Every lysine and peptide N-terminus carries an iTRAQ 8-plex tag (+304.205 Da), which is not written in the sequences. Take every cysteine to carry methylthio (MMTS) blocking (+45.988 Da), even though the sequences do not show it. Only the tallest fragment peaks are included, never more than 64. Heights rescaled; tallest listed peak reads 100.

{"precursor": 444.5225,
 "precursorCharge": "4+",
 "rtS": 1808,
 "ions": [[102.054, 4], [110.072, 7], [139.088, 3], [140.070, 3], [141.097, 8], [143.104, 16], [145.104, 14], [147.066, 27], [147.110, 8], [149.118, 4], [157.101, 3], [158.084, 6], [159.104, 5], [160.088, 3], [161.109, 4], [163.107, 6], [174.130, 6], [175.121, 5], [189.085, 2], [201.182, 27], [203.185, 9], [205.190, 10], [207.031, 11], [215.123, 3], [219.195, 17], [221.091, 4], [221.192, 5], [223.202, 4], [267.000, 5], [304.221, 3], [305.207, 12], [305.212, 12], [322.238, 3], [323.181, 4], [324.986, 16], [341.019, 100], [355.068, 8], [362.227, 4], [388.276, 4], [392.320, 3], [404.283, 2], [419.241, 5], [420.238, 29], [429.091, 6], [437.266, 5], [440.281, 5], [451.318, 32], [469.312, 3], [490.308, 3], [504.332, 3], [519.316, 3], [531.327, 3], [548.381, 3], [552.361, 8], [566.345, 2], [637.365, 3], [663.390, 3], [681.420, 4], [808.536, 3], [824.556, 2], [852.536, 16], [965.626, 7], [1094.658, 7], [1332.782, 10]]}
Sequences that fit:
1. DKLEETK: high
Modified residues: only the fixed ones | Elemental formula: C57[13C]21H135N18[15N]3O24 | Precursor error: +0.3 ppm | Matched intensity: 22% | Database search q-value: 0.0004 | Protein: Serpin B5 (SERPINB5, P36952) | Precursor neutral mass: 1774.061 Da | Stretches of unproven order: none
Ion assignments:
102.054	imm E
305.212	whole tag
420.238	b1
451.318	y1
552.361	y2
663.390	y3-H2O
681.420	y3
824.556	a2
852.536	b2
965.626	b3
1094.658	b4

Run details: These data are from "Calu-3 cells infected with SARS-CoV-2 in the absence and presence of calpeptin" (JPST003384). Source species: Homo sapiens. Recorded for this sample: strain: Calu-3; material: cells. The protein sample was treated with trypsin for digestion. The instrument used was TripleTOF 5600.